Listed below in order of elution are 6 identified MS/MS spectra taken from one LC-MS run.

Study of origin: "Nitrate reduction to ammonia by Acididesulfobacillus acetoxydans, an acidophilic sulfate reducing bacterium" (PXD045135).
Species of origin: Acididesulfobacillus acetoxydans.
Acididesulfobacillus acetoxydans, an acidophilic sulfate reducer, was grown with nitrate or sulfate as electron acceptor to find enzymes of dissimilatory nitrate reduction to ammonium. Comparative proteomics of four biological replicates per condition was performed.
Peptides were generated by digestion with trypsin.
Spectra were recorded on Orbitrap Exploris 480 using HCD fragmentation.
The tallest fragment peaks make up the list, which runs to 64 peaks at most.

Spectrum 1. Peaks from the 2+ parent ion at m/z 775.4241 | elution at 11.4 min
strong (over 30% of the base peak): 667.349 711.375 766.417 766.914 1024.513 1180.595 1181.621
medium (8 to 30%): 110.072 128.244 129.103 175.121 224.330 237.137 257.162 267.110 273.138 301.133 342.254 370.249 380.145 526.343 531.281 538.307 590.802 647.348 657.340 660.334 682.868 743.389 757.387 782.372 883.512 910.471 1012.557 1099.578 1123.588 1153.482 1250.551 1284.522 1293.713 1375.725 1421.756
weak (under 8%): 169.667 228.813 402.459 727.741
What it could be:
1. KGALGVNKDESLYR	confident
Identified fragments: {"precursor-NH3²⁺": 766.914, "y10": 1180.595, "y13²⁺": 711.375, "y8": 1024.513, "precursor-H2O²⁺": 766.417, "y5": 667.349, "b4": 370.249, "b6": 526.343, "y11²⁺": 647.348, "y12²⁺": 682.868, "y1": 175.121, "y4": 538.307, "y9": 1123.588, "y7": 910.471, "y6": 782.372, "y11": 1293.713, "y13": 1421.756, "b9": 883.512, "b13": 1375.725, "b10": 1012.557, "y10²⁺": 590.802, "a4": 342.254, "b3": 257.162, "b11": 1099.578}

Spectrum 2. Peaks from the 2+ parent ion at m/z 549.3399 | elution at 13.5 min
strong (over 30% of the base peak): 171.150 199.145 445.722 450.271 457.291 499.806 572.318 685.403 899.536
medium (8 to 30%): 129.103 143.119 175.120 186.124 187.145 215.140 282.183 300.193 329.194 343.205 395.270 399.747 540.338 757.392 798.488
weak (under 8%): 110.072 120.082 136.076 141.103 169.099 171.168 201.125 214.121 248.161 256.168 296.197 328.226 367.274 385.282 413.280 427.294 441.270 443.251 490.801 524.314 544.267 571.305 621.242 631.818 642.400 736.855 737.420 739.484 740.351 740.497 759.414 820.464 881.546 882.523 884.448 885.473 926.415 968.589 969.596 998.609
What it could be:
1. VVTLLDKPGR	confident
Identified fragments: {"y8": 899.536, "y8²⁺": 450.271, "y6": 685.403, "a2": 171.150, "y4": 457.291, "y5": 572.318, "b2": 199.145, "y9²⁺": 499.806, "b3": 300.193, "y7": 798.488, "y7²⁺": 399.747, "y3": 329.194, "b3-H2O": 282.183, "TL-CO internal": 187.145, "y1": 175.120, "TL internal": 215.140, "y6²⁺": 343.205, "precursor-H2O²⁺": 540.338, "b4-H2O": 395.270, "b4": 413.280, "TLLD internal": 443.251, "y9": 998.609, "y8-H2O²⁺": 441.270, "y9-H2O²⁺": 490.801, "VT internal": 201.125, "VTLL internal": 427.294, "TLL internal": 328.226, "a4": 385.282}

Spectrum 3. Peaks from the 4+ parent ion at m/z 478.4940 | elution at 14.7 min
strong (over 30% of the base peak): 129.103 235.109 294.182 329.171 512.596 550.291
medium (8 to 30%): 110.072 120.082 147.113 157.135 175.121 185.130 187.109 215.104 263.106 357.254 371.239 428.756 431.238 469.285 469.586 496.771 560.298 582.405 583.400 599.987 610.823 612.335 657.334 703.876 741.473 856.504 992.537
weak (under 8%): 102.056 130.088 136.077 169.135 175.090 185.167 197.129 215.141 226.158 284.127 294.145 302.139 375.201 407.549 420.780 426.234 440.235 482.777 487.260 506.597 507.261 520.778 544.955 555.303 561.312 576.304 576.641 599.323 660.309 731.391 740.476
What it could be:
1. DFLEQARKEHPEAQGR	fairly confident
Identified fragments: {"y14³⁺": 550.291, "a2": 235.109, "y13³⁺": 512.596, "y6²⁺": 329.171, "y6": 657.334, "F immonium": 120.082, "y4": 431.238, "y1": 175.121, "y12³⁺": 469.586, "b2": 263.106, "H immonium": 110.072, "y12²⁺": 703.876, "y15³⁺": 599.323, "E immonium": 102.056}

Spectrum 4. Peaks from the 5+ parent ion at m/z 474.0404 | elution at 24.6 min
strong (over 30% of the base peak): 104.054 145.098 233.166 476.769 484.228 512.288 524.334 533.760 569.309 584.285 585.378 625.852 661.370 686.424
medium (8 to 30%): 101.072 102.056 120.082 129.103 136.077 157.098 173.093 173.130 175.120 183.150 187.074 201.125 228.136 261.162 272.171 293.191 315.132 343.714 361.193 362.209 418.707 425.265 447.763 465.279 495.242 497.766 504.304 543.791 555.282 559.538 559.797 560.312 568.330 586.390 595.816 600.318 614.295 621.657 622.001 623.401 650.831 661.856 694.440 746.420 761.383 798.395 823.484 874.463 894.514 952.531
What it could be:
1. MDEKSERIPLTVMDFNRER	fairly confident
Identified fragments: {"y7²⁺": 484.228, "y8²⁺": 533.760, "M immonium": 104.054, "y9²⁺": 584.285, "y1": 175.120, "F immonium": 120.082, "y5²⁺": 361.193, "y6²⁺": 418.707, "b10²⁺": 600.318, "E immonium": 102.056, "y15³⁺": 621.657, "b8²⁺": 495.242, "b11²⁺": 650.831}
Likely co-fragmented peptide: VGEQIAEAVVLHR (3+, m/z 474.27): b2 157.098, y3 425.265, y4 524.334, y5 623.401, y6 694.440, y7 823.484, y8 894.514

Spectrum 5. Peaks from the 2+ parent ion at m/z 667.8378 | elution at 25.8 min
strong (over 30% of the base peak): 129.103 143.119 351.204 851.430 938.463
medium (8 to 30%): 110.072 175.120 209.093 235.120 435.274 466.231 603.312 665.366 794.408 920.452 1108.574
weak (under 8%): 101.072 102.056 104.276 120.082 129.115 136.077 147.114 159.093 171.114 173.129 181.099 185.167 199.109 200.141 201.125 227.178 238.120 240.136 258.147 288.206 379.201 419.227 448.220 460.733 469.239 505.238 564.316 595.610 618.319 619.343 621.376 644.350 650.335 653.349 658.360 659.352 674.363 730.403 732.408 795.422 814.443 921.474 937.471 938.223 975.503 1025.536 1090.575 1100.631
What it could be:
1. EPGLSGETEFLR	confident
Identified fragments: {"y8": 938.463, "y7": 851.430, "GL-CO internal": 143.119, "y5": 665.366, "y10": 1108.574, "b2-H2O": 209.093, "y1": 175.120, "b5-H2O": 466.231, "y11²⁺": 603.312, "y6": 794.408, "y3": 435.274, "y8-H2O": 920.452, "y4": 564.316, "F immonium": 120.082, "GL internal": 171.114, "GLS internal": 258.147, "a1": 102.056, "GLS-H2O internal": 240.136, "b4-H2O": 379.201, "LS internal": 201.125, "y2": 288.206, "a2": 199.109, "LS-CO internal": 173.129, "R immonium": 129.115, "y8-H2O²⁺": 460.733}

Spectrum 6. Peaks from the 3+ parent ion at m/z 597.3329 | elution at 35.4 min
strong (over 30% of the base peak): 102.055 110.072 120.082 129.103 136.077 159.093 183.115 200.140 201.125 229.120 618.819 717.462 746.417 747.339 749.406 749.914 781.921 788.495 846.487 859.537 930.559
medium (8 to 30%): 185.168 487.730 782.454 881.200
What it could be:
1. QVAEGDFLAAAVTLKEK	fairly confident
Identified fragments: {"y1-H2O": 129.103, "F immonium": 120.082, "y9": 930.559, "y7": 788.495, "a2": 200.140, "y8": 859.537, "b15-NH3²⁺ 13C": 749.914, "y6": 717.462, "E immonium": 102.055, "b15-NH3²⁺": 749.406, "y15²⁺": 781.921, "y14²⁺": 746.417, "b7": 747.339}